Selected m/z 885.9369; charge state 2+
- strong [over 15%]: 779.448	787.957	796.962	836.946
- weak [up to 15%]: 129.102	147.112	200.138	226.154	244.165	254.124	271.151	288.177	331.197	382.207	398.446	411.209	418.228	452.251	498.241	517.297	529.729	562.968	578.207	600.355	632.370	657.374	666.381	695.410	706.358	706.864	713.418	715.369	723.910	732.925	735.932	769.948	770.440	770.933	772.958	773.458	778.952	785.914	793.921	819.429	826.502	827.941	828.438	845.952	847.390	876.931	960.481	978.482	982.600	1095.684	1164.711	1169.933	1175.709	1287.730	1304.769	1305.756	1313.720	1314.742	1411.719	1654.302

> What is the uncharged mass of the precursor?
By the relation M = (m/z − 1.00728) × 2, M is 1769.859 Da.

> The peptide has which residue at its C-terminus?
K = lysine.

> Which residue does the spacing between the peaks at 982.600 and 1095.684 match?
The step is 113.084; leucine or isoleucine (L/I) has residue mass 113.084 and matches it.

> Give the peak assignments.
| m/z | ion |
|---|---|
| 147.112 | y1 +K |
| 244.165 | y2 +P |
| 331.197 | y3 +S |
| 418.228 | y4 +S |
| 517.297 | y5 +V |
| 713.418 | y7 +PV |
| 826.502 | y8 +I |
| 982.600 | y9 +R |
| 1095.684 | y10 +I |
| 271.151 | b2 +NR |
| 529.729 | b8++ |
| 129.102 | y1-H2O |
| 226.154 | y2-H2O |
| 695.410 | y7-H2O |
| 1164.711 | y11-H3PO4 |
| 254.124 | b2-NH3 |
| 411.209 | b4-H3PO4 |
| 578.207 | b5-H3PO4 |
| 847.390 | b7-H3PO4 |
| 960.481 | b8-H3PO4 |
| 715.369 | b13-H3PO4++ |
| 836.946 | precursor-H3PO4++ |
| 876.931 | precursor-H2O++ |

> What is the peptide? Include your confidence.
#1 NRS[Phospho]AS[Phospho]IRIPVVSSPK	0.99

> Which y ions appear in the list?
y1, y2, y3, y4, y5, y7, y8, y9 and y10.

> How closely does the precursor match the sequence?
The error is +0.1 ppm relative to the theoretical m/z of 885.9368.